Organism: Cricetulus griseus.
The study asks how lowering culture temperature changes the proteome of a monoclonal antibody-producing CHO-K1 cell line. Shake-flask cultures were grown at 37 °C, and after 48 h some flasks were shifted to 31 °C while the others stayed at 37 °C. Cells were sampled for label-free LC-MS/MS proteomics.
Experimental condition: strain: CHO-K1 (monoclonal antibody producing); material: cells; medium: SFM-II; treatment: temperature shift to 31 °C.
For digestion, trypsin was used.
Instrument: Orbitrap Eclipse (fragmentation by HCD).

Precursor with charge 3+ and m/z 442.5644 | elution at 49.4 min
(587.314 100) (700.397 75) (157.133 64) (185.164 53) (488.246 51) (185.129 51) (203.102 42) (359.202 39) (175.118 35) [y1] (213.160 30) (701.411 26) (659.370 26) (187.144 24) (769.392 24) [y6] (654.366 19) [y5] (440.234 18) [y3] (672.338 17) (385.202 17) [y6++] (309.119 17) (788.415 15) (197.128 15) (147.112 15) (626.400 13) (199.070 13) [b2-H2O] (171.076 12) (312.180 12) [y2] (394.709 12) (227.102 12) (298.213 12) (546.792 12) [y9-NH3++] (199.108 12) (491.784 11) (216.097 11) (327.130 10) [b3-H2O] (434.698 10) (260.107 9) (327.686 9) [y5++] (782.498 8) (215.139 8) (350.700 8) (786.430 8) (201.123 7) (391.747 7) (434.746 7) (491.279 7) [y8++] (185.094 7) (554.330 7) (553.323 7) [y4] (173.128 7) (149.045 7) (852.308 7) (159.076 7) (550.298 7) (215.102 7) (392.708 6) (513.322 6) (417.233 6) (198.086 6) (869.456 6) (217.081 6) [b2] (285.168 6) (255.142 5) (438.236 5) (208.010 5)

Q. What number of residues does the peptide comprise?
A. Length: 11 residues.

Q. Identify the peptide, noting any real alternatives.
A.
* ESQLVDTLQHR - 0.99